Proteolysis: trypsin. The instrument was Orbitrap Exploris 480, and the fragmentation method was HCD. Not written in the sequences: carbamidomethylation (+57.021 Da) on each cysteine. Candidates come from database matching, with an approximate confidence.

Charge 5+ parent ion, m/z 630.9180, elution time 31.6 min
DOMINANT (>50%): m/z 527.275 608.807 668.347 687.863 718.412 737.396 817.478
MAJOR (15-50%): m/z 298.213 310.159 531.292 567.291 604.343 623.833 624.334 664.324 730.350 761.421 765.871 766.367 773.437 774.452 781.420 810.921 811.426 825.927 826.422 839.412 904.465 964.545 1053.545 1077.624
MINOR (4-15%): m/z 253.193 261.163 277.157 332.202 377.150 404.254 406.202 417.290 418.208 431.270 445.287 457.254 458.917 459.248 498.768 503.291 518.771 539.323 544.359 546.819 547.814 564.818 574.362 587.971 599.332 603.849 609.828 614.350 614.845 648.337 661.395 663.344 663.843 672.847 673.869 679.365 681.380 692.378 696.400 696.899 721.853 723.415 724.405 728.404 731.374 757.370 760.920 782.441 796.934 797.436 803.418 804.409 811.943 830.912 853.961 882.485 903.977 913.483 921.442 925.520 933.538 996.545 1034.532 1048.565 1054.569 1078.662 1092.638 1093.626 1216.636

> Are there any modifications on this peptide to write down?
No, there is none to report.

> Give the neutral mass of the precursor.
M = (m/z − 1.00728) × 5 = 3149.554 Da.

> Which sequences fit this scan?
YLEKPHHVEIQVFADQYGNTIHLNER (confidence 99%)

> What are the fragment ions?
737.396  b12^2+
687.863  b11^2+
527.275  y9^2+
608.807  y10^2+
668.347  y5
766.367  y13^2+ M+1
664.324  y11-NH3^2+
624.334  b10^2+ M+1
623.833  b10^2+
730.350  y12^2+
765.871  y13^2+
531.292  y4
811.426  b13^2+ M+1
567.291  b9^2+
810.921  b13^2+
781.420  y6
839.412  y14^2+
1053.545  y9
459.248  b11^3+ M+1
663.843  y11-H2O^2+
458.917  b11^3+
418.208  y3
672.847  y11^2+
882.485  y7
277.157  b2
757.370  y13-NH3^2+
518.771  y9-NH3^2+
728.404  b12-H2O^2+
406.202  b3
903.977  b15^2+
498.768  y8^2+

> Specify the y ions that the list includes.
y3, y4, y5, y6, y7, y8, y9, y10, y11, y12, y13 and y14.

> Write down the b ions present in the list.
b2, b3, b9, b10, b11, b12, b13 and b15.

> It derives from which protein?
Acetyl-CoA carboxylase biotin carboxylase subunit (accC, A0A7Y4IMD7), residues 204 to 229 (other genes whose proteins hold it: 1).